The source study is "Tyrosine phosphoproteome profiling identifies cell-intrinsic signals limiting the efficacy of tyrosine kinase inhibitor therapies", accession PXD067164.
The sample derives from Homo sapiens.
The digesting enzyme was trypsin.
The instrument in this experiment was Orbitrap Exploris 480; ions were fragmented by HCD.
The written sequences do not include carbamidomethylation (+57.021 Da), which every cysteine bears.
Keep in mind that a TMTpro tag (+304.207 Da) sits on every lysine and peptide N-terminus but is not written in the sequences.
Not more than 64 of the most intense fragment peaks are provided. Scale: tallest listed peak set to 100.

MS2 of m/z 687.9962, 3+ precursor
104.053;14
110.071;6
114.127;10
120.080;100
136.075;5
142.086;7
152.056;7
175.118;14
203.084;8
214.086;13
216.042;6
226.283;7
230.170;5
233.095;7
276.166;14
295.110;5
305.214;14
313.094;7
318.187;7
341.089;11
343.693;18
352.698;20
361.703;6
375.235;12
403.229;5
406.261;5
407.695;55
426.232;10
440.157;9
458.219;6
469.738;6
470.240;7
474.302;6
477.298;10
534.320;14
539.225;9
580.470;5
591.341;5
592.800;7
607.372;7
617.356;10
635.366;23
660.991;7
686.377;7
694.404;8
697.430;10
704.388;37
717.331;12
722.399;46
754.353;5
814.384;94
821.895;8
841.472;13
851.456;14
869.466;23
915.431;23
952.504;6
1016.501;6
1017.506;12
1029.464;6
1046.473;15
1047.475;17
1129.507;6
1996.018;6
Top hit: TAGTSFM[Oxidation]MTPY[Phospho]VVTR
Match probability: 99%
Next best: -
Explained intensity: 76%; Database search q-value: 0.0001; Neutral mass: 2060.967 Da
Interpreted peaks:
imm(M)	104.053
imm(F)	120.080
imm(Y)	136.075
y1	175.118
imm(Y(ph))	216.042
int MT	233.095
y2	276.166
int FM[Oxidation]	295.110
cleaved tag	305.214
int PY[Phospho]-28	313.094
int PY[Phospho]	341.089
y3	375.235
b1	406.261
y6(2+)	407.695
int PY[Phospho]V	440.157
y7(2+)	458.219
y4	474.302
b2	477.298
b3	534.320
int PY[Phospho]VV	539.225
a4	607.372
b4-18	617.356
b4	635.366
a5	694.404
b5-18	704.388
y5	717.331
b5	722.399
y6	814.384
a6	841.472
b6-18	851.456
b6	869.466
y7	915.431
b7-64	952.504
b7	1016.501
y8	1046.473
y8 13C	1047.475
y9-64	1129.507